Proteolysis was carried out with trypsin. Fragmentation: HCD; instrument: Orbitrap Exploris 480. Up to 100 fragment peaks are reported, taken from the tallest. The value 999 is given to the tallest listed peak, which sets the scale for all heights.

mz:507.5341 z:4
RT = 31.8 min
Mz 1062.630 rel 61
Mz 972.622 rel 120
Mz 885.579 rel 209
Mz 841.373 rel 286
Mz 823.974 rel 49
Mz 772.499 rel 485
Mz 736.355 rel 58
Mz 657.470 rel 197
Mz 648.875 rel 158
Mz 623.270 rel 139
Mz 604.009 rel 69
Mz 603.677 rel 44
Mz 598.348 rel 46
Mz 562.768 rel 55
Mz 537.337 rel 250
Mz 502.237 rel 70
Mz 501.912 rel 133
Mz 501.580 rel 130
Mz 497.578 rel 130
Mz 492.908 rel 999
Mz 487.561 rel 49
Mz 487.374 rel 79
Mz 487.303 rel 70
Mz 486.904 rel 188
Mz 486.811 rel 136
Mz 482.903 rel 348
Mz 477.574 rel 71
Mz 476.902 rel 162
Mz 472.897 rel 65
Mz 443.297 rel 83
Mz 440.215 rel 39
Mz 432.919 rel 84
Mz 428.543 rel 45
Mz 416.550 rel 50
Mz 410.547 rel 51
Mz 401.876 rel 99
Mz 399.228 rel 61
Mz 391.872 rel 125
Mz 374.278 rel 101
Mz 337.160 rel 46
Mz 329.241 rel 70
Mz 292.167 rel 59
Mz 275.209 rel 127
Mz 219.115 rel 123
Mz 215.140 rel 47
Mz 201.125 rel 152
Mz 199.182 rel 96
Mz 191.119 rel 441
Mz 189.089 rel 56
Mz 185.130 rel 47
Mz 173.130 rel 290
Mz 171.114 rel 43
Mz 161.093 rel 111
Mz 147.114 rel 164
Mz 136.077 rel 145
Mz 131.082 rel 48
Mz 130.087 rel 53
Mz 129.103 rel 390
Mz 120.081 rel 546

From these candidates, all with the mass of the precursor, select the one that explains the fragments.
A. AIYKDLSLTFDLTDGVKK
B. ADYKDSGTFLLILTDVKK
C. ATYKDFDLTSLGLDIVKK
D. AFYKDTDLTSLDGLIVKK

D, sequence AFYKDTDLTSLDGLIVKK. The number of matched b and y ions is 4 for A, 3 for B, 10 for C and 14 for D.

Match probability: 99%
Peaks accounted for: 120.081 -> immonium F, 772.499 -> y7, 191.119 -> a2, 129.103 -> y1-18, 173.130 -> int(SL-28), 841.373 -> b7, 537.337 -> y10^2, 885.579 -> y8, 657.470 -> y6, 147.114 -> y1, 201.125 -> int(SL), 136.077 -> immonium Y, 486.811 -> y9^2, 275.209 -> y2, 219.115 -> b2, 972.622 -> y9, 161.093 -> int(TS-28), 374.278 -> y3, 443.297 -> y8^2, 329.241 -> y6^2, 604.009 -> y16^3 13C, 399.228 -> int(LDGL), 292.167 -> int(YK), 189.089 -> int(TS), 562.768 -> b10-18^2, 130.087 -> y1-17, 215.140 -> int(LT), 603.677 -> y16^3, 171.114 -> int(GL)